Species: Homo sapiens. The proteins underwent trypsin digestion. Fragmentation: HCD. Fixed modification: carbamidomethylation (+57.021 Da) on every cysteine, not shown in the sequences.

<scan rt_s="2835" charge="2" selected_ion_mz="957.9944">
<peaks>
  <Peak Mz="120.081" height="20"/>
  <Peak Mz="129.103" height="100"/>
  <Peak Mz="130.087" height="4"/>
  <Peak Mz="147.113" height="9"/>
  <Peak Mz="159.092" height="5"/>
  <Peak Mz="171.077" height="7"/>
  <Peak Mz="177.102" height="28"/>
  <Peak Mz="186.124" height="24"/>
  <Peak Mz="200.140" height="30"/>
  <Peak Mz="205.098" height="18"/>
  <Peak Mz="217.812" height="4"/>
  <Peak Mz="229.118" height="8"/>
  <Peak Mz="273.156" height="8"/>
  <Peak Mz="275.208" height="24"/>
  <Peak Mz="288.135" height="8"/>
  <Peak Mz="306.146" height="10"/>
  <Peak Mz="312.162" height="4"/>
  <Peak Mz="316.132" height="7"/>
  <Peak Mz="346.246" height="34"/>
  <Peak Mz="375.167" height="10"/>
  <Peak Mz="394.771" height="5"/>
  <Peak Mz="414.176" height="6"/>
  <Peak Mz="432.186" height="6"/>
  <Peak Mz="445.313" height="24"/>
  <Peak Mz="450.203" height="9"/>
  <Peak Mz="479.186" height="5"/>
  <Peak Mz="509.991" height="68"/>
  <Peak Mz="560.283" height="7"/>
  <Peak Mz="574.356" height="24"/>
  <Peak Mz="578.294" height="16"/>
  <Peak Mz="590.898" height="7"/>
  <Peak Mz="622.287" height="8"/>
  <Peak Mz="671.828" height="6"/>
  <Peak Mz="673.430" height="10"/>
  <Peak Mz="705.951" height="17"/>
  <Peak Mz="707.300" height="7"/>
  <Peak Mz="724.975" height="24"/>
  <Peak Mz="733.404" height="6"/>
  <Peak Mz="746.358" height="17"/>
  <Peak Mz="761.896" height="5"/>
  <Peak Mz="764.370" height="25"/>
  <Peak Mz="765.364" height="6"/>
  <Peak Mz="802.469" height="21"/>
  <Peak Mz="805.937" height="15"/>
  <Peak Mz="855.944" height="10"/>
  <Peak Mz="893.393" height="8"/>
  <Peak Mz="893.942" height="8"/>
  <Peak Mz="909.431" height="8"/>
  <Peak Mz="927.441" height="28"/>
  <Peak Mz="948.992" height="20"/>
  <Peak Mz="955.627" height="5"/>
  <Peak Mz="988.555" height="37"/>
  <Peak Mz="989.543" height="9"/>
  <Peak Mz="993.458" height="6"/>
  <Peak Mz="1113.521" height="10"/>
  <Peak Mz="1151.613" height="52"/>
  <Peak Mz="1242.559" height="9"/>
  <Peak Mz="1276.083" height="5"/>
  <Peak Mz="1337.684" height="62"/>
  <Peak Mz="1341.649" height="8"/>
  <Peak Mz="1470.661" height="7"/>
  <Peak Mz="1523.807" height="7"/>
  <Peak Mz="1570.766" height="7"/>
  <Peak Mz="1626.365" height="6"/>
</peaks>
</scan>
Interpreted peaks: y1 +K = 147.113; y2 +K = 275.208; y3 +A = 346.246; y4 +V = 445.313; y5 +E = 574.356; y6 +V = 673.430; y7 +E = 802.469; y8 +W = 988.555; y9 +Y = 1151.613; y10 +W = 1337.684; y11++ +K = 733.404; y12++ +G = 761.896; y14++ +TS = 855.944; b2 +GF = 205.098; b3 +T = 306.146; b5 +SG = 450.203; b6 +K = 578.294; b7 +W = 764.370; b8 +Y = 927.441; b9 +W = 1113.521; b10 +E = 1242.559; b11 +V = 1341.649; b12 +E = 1470.661; y1-H2O = 129.103; y1-NH3 = 130.087; b3-H2O = 288.135; b4-H2O = 375.167; b5-H2O = 432.186; b6-H2O = 560.283; b7-H2O = 746.358; b8-H2O = 909.431; a2 = 177.102; p-H2O++ = 948.992; internal GK = 186.124; internal AK = 200.140; internal EV = 229.118; internal SGK = 273.156; internal WE = 316.132; immonium F = 120.081; immonium W = 159.092
Proposed sequence: GFTSGKWYWEVEVAKK (prob. 0.99)
Modifications: none; Molecular formula: C92H131N21O24; Precursor error: +3.5 ppm; Explained intensity: 75%; Bond coverage: 14 of 15; Source protein: E3 ubiquitin-protein ligase TRIM69 (TRIM69, Q86WT6)